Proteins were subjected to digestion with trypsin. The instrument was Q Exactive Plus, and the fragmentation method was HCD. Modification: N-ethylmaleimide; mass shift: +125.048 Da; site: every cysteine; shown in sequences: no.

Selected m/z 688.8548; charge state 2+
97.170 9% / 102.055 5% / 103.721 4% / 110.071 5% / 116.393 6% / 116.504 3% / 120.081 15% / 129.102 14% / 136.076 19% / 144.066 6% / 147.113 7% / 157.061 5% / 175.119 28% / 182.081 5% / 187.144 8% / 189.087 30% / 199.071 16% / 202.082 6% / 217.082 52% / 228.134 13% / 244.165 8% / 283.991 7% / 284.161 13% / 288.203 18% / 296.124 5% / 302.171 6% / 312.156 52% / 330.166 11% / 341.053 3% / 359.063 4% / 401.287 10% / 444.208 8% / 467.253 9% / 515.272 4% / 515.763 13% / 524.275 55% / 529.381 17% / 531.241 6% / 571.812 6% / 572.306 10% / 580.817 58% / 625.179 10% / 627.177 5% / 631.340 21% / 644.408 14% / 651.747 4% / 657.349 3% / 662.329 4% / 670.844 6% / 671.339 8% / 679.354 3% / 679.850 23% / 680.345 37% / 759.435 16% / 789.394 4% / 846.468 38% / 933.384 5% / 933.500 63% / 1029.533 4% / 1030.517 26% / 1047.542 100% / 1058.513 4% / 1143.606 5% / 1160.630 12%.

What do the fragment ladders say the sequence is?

Precursor m/z 688.8548 at 2+ works out to 1375.695 Da neutral mass.

We read the y series from the C-terminus, starting from water plus a proton (19.018):
y1 175.119: +156.101 = R
y2 288.203: +113.084 = L/I
y3 401.287: +113.084 = L/I
y4 529.381: +128.094 = K
y5 644.408: +115.027 = D
y6 759.435: +115.027 = D
y7 846.468: +87.033 = S
y8 933.500: +87.032 = S
y9 1047.542: +114.042 = N
y10 1160.630: +113.088 = L/I
From the end of the y ladder to the whole peptide (MH+): 216.07 = maybe D + T, or E + S; order not shown

b ions: N-terminus first, starting mass one proton (1.007):
b2 217.082: +216.075 = maybe D + T, or E + S; order not shown
b3 330.166: +113.084 = L/I
b4 444.208: +114.042 = N
b5 531.241: +87.033 = S

Combined: [216.075 Da]LNSSDDKLLR. These steps give only the mass of each gap. Each L may be isoleucine.

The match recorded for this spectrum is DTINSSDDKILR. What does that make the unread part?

216.075: DT, 216.075 by calculation
Peptide mass: 1375.694 Da (calculated).

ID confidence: 99%
Peak annotations:
* 175.119 = y1
* 189.087 = a2
* 199.071 = b2-H2O
* 202.082 = int NS
* 217.082 = b2
* 228.134 = int IN
* 288.203 = y2
* 302.171 = a3
* 312.156 = b3-H2O
* 330.166 = b3
* 401.287 = y3
* 444.208 = b4
* 467.253 = y8 2+
* 515.272 = y9-H2O 2+
* 515.763 = y9-NH3 2+
* 524.275 = y9 2+
* 529.381 = y4
* 531.241 = b5
* 571.812 = y10-H2O 2+
* 572.306 = y10-NH3 2+
* 580.817 = y10 2+
* 631.340 = y11 2+
* 644.408 = y5
* 679.850 = p-H2O 2+
* 680.345 = p-NH3 2+
* 759.435 = y6
* 846.468 = y7
* 933.500 = y8
* 1029.533 = y9-H2O
* 1030.517 = y9-NH3
* 1047.542 = y9
* 1143.606 = y10-NH3
* 1160.630 = y10